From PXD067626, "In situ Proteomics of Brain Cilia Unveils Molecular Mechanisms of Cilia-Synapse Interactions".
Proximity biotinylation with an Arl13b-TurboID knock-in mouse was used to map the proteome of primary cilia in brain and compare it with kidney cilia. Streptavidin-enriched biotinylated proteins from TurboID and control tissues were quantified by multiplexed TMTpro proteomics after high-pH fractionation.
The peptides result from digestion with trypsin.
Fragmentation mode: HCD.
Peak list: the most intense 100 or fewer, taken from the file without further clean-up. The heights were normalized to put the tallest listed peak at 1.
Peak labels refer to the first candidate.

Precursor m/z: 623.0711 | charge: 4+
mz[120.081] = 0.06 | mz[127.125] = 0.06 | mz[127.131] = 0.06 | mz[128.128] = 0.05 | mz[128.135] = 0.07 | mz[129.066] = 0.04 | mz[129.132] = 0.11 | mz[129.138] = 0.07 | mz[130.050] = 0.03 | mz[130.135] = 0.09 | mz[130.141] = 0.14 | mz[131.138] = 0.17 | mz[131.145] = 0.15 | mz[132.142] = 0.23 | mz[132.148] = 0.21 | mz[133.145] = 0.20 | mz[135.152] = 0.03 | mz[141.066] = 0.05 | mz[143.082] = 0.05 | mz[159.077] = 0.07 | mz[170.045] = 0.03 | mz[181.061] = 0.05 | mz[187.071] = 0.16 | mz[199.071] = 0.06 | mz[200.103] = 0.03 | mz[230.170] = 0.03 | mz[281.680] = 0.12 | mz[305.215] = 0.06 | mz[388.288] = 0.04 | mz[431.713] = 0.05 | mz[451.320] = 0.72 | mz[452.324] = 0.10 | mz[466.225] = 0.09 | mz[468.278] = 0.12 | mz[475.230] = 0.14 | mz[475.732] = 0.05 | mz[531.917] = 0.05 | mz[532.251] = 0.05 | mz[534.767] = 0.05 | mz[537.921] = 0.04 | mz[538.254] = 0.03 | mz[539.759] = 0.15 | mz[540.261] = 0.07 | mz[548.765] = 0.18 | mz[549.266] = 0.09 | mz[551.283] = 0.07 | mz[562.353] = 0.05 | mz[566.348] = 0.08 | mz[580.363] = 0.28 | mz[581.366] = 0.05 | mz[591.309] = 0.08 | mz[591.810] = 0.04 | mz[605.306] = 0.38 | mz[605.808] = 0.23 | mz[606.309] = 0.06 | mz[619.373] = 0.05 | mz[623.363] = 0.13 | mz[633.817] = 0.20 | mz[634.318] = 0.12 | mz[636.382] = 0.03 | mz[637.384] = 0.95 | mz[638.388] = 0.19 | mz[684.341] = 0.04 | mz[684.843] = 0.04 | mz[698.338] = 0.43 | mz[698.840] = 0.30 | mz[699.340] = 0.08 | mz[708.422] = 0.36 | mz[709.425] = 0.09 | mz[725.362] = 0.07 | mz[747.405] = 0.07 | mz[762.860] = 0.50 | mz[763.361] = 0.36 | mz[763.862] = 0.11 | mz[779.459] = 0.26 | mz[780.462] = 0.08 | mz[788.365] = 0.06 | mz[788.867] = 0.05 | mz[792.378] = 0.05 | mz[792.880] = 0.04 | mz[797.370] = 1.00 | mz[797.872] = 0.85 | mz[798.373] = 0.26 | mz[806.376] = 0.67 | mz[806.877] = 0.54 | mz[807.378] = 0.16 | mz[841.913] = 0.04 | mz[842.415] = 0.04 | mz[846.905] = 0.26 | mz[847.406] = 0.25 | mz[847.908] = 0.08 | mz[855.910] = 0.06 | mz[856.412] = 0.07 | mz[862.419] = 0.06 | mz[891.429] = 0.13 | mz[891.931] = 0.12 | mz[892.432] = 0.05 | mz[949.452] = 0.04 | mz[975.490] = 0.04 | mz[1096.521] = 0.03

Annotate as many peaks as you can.
| m/z | ion |
|---|---|
| 451.32 | y(1) |
| 580.36 | y(2) |
| 637.38 | y(3) |
| 708.42 | y(4) |
| 779.46 | y(5) |
| 468.28 | b(1) |
| 725.36 | b(3) |
| 862.42 | b(4) |
| 431.71 | b(4)++ |
| 949.45 | b(5) |
| 475.23 | b(5)++ |
| 1096.52 | b(6) |
| 548.77 | b(6)++ |
| 605.31 | b(7)++ |
| 633.82 | b(8)++ |
| 698.34 | b(9)++ |
| 762.86 | b(10)++ |
| 806.38 | b(11)++ |
| 855.91 | b(12)++ |
| 891.43 | b(13)++ |
| 562.35 | y(2)-H2O |
| 281.68 | y(2)-H2O++ |
| 619.37 | y(3)-H2O |
| 466.23 | b(5)-H2O++ |
| 539.76 | b(6)-H2O++ |
| 797.37 | b(11)-H2O++ |
| 846.91 | b(12)-H2O++ |
| 129.07 | int. AG |
| 143.08 | int. AA |
| 159.08 | int. GE-CO |
| 187.07 | int. GE |
| 200.10 | int. AAG |
| 120.08 | F immonium |
| 305.22 | intact tag |
| 127.13 | tag reporter |
| 127.13 | tag reporter |
| 128.13 | tag reporter |
| 128.14 | tag reporter |
| 129.13 | tag reporter |
| 129.14 | tag reporter |
| 130.14 | tag reporter |
| 130.14 | tag reporter |
| 131.14 | tag reporter |
| 131.15 | tag reporter |
| 132.14 | tag reporter |
| 132.15 | tag reporter |
| 133.15 | tag reporter |
| 135.15 | tag reporter |
| 452.32 | y(1) iso1 |
| 475.73 | b(5)++ iso1 |
| 540.26 | b(6)-H2O++ iso1 |
| 549.27 | b(6)++ iso1 |
| 581.37 | y(2) iso1 |
| 605.81 | b(7)++ iso1 |
| 606.31 | b(7)++ iso2 |
| 634.32 | b(8)++ iso1 |
| 638.39 | y(3) iso1 |
| 698.84 | b(9)++ iso1 |
| 699.34 | b(9)++ iso2 |
| 709.43 | y(4) iso1 |
| 763.36 | b(10)++ iso1 |
| 763.86 | b(10)++ iso2 |
| 780.46 | y(5) iso1 |
| 797.87 | b(11)-H2O++ iso1 |
| 798.37 | b(11)-H2O++ iso2 |
| 806.88 | b(11)++ iso1 |
| 807.38 | b(11)++ iso2 |
| 847.41 | b(12)-H2O++ iso1 |
| 847.91 | b(12)-H2O++ iso2 |
| 856.41 | b(12)++ iso1 |
| 891.93 | b(13)++ iso1 |
| 892.43 | b(13)++ iso2 |

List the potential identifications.
[TMTpro]-YPC[Carbamidomethyl]HSFIGEESVAAGEK[TMTpro]
Assignment confidence: high, 99%

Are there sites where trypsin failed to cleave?
None.